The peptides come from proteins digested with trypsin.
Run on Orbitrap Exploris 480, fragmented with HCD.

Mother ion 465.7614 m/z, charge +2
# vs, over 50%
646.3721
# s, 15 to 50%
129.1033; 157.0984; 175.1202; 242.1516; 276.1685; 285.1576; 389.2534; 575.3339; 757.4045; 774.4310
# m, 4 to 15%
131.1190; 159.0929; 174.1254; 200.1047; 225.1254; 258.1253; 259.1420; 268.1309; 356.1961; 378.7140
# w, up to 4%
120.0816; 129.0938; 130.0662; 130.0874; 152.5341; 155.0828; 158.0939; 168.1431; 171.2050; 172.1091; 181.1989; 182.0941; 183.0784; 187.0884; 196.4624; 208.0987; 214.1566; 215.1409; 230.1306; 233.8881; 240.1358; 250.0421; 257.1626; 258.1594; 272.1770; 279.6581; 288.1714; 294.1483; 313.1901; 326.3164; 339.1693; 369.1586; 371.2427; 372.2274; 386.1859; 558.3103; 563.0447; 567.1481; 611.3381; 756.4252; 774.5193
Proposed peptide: [Carbamyl]-LQAWLTR
Confidence in the match: very likely, 90%
Lower-ranked matches: none found
Elemental formula: C42H67N13O11
Calculated monoisotopic mass: 929.5083 Da
Precursor mass error: -0.1 ppm
Matched intensity: 83%
Bonds covered: 6 of 6
Neutral mass: 929.508 Da
Residues the ladder does not order: none
Interpreted peaks: y5 (646.3721), y4 (575.3339), y6 (774.4310), a1 (129.1033), y3 (389.2534), b1 (157.0984), b2 (285.1576), y6-NH3 (757.4045), y1 (175.1202), y2 (276.1685), imm W (159.0929), y6-H2O²⁺ (378.7140), y2-NH3 (259.1420), int. AW (258.1253), b2-NH3 (268.1309), b3 (356.1961), int. QA (200.1047), y3-NH3 (372.2274), y4-NH3²⁺ (279.6581), y1-NH3 (158.0939), y4-NH3 (558.3103), int. QA-CO (172.1091), int. QAW (386.1859), a2 (257.1626), y3-H2O (371.2427), int. LT (215.1409), y2-H2O (258.1594), y6-H2O (756.4252), y4²⁺ (288.1714), b3-NH3 (339.1693), int. AW-CO (230.1306)